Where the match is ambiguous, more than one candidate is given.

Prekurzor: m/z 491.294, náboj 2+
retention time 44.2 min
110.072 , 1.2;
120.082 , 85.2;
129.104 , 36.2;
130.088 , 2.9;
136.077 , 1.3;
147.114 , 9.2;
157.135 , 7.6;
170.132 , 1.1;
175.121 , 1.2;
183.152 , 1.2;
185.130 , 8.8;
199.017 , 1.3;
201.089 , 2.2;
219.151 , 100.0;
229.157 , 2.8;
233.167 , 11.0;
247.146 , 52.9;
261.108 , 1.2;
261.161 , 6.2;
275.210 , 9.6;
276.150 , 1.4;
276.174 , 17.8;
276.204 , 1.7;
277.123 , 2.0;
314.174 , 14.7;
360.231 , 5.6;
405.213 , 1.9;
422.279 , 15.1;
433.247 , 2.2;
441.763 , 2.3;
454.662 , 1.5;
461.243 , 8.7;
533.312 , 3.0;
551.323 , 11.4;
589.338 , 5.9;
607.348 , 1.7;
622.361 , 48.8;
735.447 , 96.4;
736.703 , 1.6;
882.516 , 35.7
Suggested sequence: VFLAEFKK, 0.99
Modified residues: none; Monoisotopic mass: 980.5695 Da; Share of listed intensity explained: 96%; Precursor neutral mass: 980.573 Da; Order not fixed by the main ion series: none
Fragment ions:
120.082 imm F
129.104 y1-H2O
130.088 y1-NH3
147.114 y1
157.135 int LA-CO
185.130 int LA
201.089 int AE
219.151 a2
233.167 int FL-CO
247.146 b2
261.161 int FL
275.210 y2
276.174 int FK
277.123 int EF
314.174 int LAE
360.231 b3
405.213 int EFK
422.279 y3
433.247 y7-NH3(2+)
441.763 y7(2+)
461.243 int FLAE
533.312 y4-H2O
551.323 y4
622.361 y5
735.447 y6
882.516 y7

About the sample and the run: Sample origin: Homo sapiens. The proteins had been digested by trypsin. Fragmentation | HCD.